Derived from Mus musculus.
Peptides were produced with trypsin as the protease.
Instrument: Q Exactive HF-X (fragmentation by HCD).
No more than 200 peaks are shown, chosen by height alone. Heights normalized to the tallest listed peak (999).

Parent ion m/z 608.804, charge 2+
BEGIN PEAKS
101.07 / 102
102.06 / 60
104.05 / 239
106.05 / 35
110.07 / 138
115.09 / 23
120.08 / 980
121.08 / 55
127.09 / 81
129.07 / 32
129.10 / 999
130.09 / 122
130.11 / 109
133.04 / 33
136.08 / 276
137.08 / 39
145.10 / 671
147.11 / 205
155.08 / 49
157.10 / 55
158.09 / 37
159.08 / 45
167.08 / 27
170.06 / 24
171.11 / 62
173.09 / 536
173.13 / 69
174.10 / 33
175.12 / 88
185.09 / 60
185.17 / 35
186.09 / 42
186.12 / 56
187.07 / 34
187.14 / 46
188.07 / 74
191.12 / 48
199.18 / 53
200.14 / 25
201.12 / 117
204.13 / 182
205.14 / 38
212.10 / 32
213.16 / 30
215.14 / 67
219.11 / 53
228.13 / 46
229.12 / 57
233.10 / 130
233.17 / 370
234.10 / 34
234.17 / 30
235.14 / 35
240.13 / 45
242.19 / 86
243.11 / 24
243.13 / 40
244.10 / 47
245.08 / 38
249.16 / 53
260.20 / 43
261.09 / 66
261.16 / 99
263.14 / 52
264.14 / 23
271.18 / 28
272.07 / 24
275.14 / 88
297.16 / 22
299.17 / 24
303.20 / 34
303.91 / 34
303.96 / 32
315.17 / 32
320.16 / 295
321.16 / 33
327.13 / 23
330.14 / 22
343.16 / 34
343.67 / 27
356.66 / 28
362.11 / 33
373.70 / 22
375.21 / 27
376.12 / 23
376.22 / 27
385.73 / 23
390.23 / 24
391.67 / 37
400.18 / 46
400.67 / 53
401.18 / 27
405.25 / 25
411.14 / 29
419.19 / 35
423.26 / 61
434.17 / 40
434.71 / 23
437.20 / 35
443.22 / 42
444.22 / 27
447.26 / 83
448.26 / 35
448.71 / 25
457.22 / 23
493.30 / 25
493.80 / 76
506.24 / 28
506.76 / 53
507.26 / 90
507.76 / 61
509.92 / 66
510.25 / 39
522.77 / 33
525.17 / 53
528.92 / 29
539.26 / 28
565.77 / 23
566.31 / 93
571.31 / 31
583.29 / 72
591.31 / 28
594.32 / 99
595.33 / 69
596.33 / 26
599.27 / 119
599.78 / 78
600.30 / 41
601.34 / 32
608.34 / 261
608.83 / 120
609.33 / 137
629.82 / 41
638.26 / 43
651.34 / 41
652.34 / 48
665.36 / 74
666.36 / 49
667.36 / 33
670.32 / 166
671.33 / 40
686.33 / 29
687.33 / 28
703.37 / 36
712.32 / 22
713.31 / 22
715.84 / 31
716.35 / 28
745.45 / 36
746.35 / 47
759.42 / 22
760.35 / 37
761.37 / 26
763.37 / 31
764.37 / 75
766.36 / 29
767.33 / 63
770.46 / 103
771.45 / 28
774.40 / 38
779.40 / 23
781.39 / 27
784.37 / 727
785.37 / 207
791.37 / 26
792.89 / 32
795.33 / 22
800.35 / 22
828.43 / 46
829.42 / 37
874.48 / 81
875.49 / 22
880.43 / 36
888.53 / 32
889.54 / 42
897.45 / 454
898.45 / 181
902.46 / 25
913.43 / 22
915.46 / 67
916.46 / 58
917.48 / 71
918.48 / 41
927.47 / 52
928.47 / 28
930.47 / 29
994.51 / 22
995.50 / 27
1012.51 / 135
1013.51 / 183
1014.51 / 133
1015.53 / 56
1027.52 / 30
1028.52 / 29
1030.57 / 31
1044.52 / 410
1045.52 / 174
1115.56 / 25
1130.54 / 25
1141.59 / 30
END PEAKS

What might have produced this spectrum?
{"TAFINSC(cam)YIK": "99%"}

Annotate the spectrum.
F immonium at 120.08 | F immonium iso1 at 121.08 | y1-H2O at 129.10 | y1-NH3 at 130.09 | y1-H2O iso1 at 130.11 | C(cam) immonium at 133.04 | Y immonium at 136.08 | Y immonium iso1 at 137.08 | a2 at 145.10 | y1 at 147.11 | b2-H2O at 155.08 | b2 at 173.09 | b2 iso1 at 174.10 | internal AF-CO at 191.12 | internal IN-CO at 200.14 | internal AF at 219.11 | internal IN at 228.13 | internal FI-CO at 233.17 | internal FI-CO iso1 at 234.17 | y2-H2O at 242.19 | y2 at 260.20 | internal FI at 261.16 | internal INS-H2O at 297.16 | internal INS at 315.17 | b3 at 320.16 | b3 iso1 at 321.16 | internal NSC(cam) at 362.11 | y3-H2O at 405.25 | y3 at 423.26 | y8^2 at 522.77 | internal NSC(cam)Y at 525.17 | y4 at 583.29 | parent-NH3^2 at 600.30 | y5 at 670.32 | y5 iso1 at 671.33 | y6-H2O at 766.36 | y6-NH3 at 767.33 | y6 at 784.37 | y6 iso1 at 785.37 | y7-NH3 at 880.43 | y7 at 897.45 | y7 iso1 at 898.45 | y8 at 1044.52 | y8 iso1 at 1045.52 | y9 at 1115.56
Another precursor seems to contribute: MEKGEHSIVYLKPSYAFGSVGK, charge 4, m/z 607.57; its peaks: y2 at 204.13 | b2 at 261.09 | y3 at 303.20 | y4 at 390.23 | y5 at 447.26 | y7 at 665.36 | y8 at 828.43 | y9 at 915.46 | y10 at 1012.51